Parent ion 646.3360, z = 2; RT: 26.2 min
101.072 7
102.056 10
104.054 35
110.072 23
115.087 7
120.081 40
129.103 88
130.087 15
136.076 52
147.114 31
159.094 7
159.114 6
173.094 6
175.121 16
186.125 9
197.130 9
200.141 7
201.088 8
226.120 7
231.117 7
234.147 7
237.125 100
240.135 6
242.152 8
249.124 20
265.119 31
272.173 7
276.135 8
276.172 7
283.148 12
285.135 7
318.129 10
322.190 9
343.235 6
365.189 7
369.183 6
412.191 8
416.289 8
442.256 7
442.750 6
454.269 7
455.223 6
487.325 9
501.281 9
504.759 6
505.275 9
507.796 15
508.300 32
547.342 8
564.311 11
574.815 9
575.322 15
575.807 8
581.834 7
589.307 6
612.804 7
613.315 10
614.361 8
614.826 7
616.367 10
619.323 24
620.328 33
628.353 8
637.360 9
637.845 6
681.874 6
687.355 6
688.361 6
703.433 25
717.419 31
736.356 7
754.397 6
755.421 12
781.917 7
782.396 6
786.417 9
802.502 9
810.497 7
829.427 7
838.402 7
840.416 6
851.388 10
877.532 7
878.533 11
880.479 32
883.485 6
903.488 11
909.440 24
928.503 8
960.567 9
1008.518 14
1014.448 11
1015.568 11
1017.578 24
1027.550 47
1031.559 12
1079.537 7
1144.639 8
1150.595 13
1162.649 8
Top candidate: TYFYTEAGIVK - 99%
Elemental formula: C62H90N12O18; Theoretical neutral mass: 1290.6496 Da; Bonds covered: 7 of 10; Measured neutral mass: 1290.657 Da; Order taken from the database: T1-Y2, G8-V10
Labelled peaks: 102.056 is E immonium; 120.081 is F immonium; 129.103 is y1-H2O; 130.087 is y1-NH3; 136.076 is Y immonium; 147.114 is y1; 237.125 is a2; 242.152 is int. AGI; 265.119 is b2; 412.191 is b3; 416.289 is y4; 487.325 is y5; 505.275 is y9-H2O^2+; 616.367 is y6; 717.419 is y7; 880.479 is y8; 1027.550 is y9
Probable co-eluting peptide: MNKAELVAAVAEKTDMSK, 3+, precursor 646.00. Ions: 234.147 is y2; 365.189 is y3; 687.355 is b6; 786.417 is b7; 838.402 is y7; 909.440 is y8; 1079.537 is y10

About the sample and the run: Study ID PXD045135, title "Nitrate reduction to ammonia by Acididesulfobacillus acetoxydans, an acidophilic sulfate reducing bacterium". Sample origin: Acididesulfobacillus acetoxydans. The sample: strain: DSM 29876; material: cells; medium: anoxic basal medium with glycerol and yeast extract; time: mid-exponential phase; treatment: nitrate as electron acceptor (20 mM nitrate). Enzyme: trypsin. Instrument = Orbitrap Exploris 480; fragmentation = HCD.